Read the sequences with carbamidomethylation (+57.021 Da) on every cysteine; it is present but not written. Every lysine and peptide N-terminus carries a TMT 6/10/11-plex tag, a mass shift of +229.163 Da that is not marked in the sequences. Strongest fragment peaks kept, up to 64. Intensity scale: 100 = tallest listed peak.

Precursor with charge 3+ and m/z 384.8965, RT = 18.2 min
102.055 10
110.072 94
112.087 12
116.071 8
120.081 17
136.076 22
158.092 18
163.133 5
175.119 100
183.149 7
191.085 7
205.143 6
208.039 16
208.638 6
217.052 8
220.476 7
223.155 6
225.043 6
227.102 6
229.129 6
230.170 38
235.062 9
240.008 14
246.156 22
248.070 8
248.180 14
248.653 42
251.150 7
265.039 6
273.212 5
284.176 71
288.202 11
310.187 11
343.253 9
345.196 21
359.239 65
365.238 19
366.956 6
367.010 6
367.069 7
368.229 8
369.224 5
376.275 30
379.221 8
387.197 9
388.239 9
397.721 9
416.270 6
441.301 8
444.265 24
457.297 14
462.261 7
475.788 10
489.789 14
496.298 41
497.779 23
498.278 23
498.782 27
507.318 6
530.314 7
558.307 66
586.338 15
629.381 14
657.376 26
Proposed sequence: DVNVHLAR (prob. 99%)
Mods: only the fixed ones; Molecular formula: C47[13C]4H86N15[15N]O14; Calculated mass: 1151.6614 Da; Precursor mass error: +5.4 ppm; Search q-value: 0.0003
Explained peaks: Imm-H 110.072, Imm-R-NH3 112.087, y1-NH3 158.092, y1 175.119, internal HL-CO 223.155, y2-NH3 229.129, intact tag 230.170, y2 246.156, y4^2+ 248.653, internal HL 251.150, b1 345.196, y3 359.239, p-NH3^3+ 379.221, b5^2+ 397.721, a2 416.270, b2 444.265, y4 496.298, a3 530.314, b3 558.307, a4 629.381, b4 657.376

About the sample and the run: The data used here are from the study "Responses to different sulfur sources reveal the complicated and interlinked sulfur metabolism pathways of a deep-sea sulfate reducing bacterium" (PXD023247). The sample analysed here came from Oceanidesulfovibrio marinus. Proteolysis: trypsin. Run on Q Exactive Plus, fragmented with HCD.